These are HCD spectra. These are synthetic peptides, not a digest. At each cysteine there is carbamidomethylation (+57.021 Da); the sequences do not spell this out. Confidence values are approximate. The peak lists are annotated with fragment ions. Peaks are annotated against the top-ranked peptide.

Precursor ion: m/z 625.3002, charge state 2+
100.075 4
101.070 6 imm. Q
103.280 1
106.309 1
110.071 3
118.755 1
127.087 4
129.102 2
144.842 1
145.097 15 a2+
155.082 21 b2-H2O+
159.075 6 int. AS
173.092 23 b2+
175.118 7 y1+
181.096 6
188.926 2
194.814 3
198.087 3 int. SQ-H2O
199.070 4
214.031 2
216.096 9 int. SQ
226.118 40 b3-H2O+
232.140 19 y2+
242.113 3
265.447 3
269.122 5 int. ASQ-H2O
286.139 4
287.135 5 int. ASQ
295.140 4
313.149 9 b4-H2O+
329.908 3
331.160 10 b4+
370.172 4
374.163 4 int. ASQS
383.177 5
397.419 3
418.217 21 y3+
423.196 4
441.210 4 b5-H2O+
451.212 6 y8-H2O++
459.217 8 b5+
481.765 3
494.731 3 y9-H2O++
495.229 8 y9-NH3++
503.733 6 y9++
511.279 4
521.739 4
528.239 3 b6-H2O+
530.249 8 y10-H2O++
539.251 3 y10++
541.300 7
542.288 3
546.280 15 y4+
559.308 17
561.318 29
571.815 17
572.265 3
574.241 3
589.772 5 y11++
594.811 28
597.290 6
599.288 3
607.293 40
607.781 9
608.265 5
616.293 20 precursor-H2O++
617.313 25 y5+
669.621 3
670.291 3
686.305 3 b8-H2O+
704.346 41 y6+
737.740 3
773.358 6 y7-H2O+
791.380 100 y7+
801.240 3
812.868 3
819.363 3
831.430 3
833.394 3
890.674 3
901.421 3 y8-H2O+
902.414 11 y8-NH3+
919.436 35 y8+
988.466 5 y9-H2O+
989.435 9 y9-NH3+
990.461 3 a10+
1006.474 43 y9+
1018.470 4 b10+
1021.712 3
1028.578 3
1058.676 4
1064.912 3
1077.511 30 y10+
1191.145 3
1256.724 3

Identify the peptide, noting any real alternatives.
ATASQSSAQWGR
Confidence: confident, 99%

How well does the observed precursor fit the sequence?
The calculated m/z is 625.2996, so the error is +0.9 ppm.

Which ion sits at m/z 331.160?
Assignment for m/z 331.160: b4+, i.e. the first 4 residues (ATAS), charge 1+.

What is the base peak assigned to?
What appears at m/z 791.380 is y7+, namely the last 7 residues (SSAQWGR), charge 1+.